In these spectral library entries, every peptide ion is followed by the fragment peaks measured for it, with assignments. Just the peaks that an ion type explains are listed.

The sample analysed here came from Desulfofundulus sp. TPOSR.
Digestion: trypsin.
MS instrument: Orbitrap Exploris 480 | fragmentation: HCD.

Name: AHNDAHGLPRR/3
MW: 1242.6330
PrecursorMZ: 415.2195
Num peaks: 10
110.072 38 imm. H
112.087 14 imm. R-NH3
175.120 100 y1
209.105 19 b2
391.542 33 y10(3+)
403.742 13 y7(2+)
461.255 8 y8(2+)
509.768 7 y9-NH3(2+)
518.277 35 y9(2+)
586.806 7 y10(2+)
Reliability: 99%

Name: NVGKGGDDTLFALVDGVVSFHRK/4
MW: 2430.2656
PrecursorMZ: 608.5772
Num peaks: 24
120.081 100 imm. F
129.103 25 y1-H2O
157.135 12 internal AL-CO
185.129 14 internal AL
186.125 53 a2
191.119 10 b4-H2O(2+)
214.121 17 b2
219.114 23 internal FA
332.199 20 internal LFA
465.267 20 y8(2+)
522.785 24 y9(2+)
572.321 47 y10(2+)
628.862 70 y11(2+)
664.378 61 y12(2+)
674.376 33 y5
737.914 80 y13(2+)
773.435 42 y6
826.373 19 b9-H2O
844.379 34 b9
872.503 13 y7
929.529 24 y8
957.472 24 b10
1044.561 40 y9
1143.637 17 y10
Reliability: 99%